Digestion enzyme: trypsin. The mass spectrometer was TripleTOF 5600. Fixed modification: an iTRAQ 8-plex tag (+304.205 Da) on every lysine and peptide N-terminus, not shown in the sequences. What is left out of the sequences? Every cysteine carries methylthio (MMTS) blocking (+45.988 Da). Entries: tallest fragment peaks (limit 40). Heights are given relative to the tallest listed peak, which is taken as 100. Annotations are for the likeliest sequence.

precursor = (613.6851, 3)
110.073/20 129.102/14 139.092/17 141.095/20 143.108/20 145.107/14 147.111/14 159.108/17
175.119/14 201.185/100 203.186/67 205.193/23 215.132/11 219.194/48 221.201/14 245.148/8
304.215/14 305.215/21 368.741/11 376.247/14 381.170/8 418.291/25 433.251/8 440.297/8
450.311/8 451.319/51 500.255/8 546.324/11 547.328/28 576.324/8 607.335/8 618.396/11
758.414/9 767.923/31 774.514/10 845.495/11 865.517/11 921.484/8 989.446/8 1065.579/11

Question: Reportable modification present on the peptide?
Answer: Modifications to report: none.

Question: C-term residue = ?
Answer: Lysine [K].

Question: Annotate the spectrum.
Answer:
451.319  y1
304.215  y2++
368.741  y3++
865.517  y4
433.251  y4++
1065.579  y6
418.291  b1
845.495  b5
305.215  cleaved tag

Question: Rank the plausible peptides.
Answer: LEVQAEEERK
Probability correct: 99%

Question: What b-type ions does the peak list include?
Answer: b1 and b5.

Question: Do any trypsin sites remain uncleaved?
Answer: The number of missed sites is 1: after R9.

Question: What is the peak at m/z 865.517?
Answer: The annotation at m/z 865.517 is y4, which stands for the last 4 residues (EERK), charge 1+.

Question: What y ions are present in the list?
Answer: y1, y2, y3, y4 and y6.